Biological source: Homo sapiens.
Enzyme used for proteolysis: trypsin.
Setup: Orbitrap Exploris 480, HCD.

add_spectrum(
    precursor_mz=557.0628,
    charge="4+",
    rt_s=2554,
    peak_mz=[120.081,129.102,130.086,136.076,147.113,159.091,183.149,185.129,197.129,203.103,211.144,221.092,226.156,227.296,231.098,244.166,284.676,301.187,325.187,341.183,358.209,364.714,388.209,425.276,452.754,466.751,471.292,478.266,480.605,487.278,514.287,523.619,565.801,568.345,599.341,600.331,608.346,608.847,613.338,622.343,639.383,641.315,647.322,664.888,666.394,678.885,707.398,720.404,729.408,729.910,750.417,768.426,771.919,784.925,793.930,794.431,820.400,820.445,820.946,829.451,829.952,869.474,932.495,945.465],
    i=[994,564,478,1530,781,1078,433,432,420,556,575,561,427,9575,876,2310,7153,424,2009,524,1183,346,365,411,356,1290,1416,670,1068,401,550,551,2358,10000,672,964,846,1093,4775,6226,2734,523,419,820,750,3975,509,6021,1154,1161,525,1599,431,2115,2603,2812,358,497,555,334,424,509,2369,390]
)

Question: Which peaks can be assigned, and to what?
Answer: [(129.102, "y1-H2O"), (130.086, "y1-NH3"), (147.113, "y1"), (183.149, "internal PL-CO"), (203.103, "internal TE-CO"), (211.144, "internal PL"), (226.156, "y2-H2O"), (231.098, "internal TE"), (244.166, "y2"), (284.676, "y5^2+"), (325.187, "b6-NH3^2+"), (341.183, "y3-NH3"), (358.209, "y3"), (425.276, "internal PTLL"), (466.751, "b8^2+"), (471.292, "y4"), (565.801, "b10^2+"), (568.345, "y5"), (613.338, "b11-H2O^2+"), (622.343, "b11^2+"), (639.383, "y6"), (666.394, "b6"), (678.885, "b12^2+"), (707.398, "y13-NH3^2+"), (720.404, "b13-H2O^2+"), (729.408, "b13^2+"), (729.910, "b13^2+ isotope"), (750.417, "y7-H2O"), (768.426, "y7"), (771.919, "y14-NH3^2+"), (784.925, "b14-H2O^2+"), (793.930, "b14^2+"), (794.431, "b14^2+ isotope"), (820.445, "b15-H2O^2+"), (820.946, "b15-H2O^2+ isotope"), (829.451, "b15^2+"), (829.952, "b15^2+ isotope"), (869.474, "y8"), (932.495, "b8")]

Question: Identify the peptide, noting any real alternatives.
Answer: LRVAPEEHPTLLTEAPLNPK [confident, 99%]

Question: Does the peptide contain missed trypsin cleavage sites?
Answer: 1 in total, after R2.

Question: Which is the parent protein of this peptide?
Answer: Actin, alpha skeletal muscle (ACTA1, P68133), residues 96 to 115 (not unique: other genes encoding it, 3).

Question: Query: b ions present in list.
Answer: b6, b8, b10, b11, b12, b13, b14 and b15.